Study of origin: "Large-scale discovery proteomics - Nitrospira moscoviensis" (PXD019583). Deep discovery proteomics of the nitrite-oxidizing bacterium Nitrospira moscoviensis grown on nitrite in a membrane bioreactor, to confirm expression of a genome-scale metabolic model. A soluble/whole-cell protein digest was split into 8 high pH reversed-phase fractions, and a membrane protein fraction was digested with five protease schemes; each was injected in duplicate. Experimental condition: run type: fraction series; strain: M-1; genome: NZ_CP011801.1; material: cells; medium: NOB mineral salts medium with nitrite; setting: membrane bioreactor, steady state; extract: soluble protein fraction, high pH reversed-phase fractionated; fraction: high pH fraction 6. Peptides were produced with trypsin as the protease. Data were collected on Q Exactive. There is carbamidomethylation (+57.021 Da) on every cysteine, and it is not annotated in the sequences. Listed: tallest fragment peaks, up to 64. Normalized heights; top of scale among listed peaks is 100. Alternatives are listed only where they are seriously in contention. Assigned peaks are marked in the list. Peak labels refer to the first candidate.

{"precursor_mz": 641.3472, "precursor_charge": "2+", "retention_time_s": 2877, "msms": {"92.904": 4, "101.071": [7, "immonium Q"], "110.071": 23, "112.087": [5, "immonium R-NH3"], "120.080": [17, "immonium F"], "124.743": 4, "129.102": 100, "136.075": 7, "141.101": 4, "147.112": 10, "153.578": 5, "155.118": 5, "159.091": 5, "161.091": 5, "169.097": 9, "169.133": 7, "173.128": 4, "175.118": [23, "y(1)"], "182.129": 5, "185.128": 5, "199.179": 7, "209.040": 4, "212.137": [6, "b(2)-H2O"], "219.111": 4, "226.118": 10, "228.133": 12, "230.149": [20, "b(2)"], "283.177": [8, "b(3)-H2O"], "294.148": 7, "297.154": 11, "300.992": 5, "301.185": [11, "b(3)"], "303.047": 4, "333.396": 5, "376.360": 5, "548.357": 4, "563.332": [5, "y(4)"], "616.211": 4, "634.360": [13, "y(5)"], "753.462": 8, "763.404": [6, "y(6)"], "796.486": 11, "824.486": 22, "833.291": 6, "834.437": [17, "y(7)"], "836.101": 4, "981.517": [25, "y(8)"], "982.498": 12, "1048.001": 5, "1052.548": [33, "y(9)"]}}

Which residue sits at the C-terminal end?
Residue: arginine (R).

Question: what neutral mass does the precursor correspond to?
The calculation (m/z − 1.00728) × 2 returns 1280.680 Da.

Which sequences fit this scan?
* TKAFAEAFLQR (prob. 99%)

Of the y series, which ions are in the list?
y1, y4, y5, y6, y7, y8 and y9.

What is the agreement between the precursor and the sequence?
Theoretical m/z = 641.3511, thus error = -6.1 ppm.